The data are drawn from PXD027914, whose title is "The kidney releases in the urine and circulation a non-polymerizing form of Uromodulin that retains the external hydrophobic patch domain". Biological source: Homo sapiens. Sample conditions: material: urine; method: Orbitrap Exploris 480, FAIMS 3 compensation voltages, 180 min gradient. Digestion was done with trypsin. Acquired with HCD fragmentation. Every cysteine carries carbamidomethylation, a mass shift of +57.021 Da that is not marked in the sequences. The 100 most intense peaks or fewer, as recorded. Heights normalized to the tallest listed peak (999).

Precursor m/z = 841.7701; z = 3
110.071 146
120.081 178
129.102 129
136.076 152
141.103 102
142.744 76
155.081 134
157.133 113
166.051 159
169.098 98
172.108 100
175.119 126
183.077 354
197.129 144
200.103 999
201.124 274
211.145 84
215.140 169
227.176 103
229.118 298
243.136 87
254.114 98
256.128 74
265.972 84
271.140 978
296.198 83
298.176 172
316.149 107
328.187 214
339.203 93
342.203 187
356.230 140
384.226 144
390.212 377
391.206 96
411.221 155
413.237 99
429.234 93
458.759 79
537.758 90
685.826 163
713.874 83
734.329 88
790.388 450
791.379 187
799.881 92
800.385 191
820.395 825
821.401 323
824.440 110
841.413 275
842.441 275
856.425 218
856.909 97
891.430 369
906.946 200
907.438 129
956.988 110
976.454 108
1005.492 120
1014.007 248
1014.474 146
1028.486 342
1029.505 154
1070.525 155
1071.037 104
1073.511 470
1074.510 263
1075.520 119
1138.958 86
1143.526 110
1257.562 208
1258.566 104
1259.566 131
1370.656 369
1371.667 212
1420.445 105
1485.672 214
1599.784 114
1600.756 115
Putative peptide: AQALLDVTLLDINDHAPAFN[+0.9840]QSR
Posterior probability: 0.95
Lower-ranked matches: none close
Elemental formula: C110H175N31O37
Calculated mass: 2522.2765 Da
Mass error: +4.7 ppm
Matched intensity: 66%
Species: Homo sapiens
Measured neutral mass: 2522.288 Da
Ions assigned:
m/z 175.119: y1 +R
m/z 390.212: y3 +QS
m/z 820.395: y7
m/z 891.430: y8 +A
m/z 1028.486: y9 +H
m/z 1143.526: y10 +D
m/z 1257.562: y11 +N
m/z 1370.656: y12 +I
m/z 685.826: y12^2
m/z 1485.672: y13 +D
m/z 799.881: y14^2 +L
m/z 856.425: y15^2 +L
m/z 906.946: y16^2 +T
m/z 1014.007: y18^2 +DV
m/z 1070.525: y19^2 +L
m/z 200.103: b2 +AQ
m/z 271.140: b3 +A
m/z 384.226: b4 +L
m/z 734.329: y13-H2O^2
m/z 791.379: y14-NH3^2
m/z 1005.492: y18-NH3^2
m/z 183.077: b2-NH3
m/z 254.114: b3-NH3
m/z 172.108: a2
m/z 356.230: a4
m/z 141.103: internal-AP-CO
m/z 169.098: internal-AP
m/z 197.129: internal-TL-H2O
m/z 201.124: internal-VT
m/z 215.140: internal-TL
m/z 227.176: internal-LL
m/z 229.118: internal-LD
m/z 316.149: internal-DVT
m/z 328.187: internal-LDV
m/z 342.203: internal-LLD
m/z 413.237: internal-ALLD
m/z 429.234: internal-LDVT
m/z 110.071: immonium H
m/z 120.081: immonium F
m/z 821.401: y7 13C
m/z 1258.566: y11 13C
m/z 1259.566: y11 13C2
m/z 1371.667: y12 13C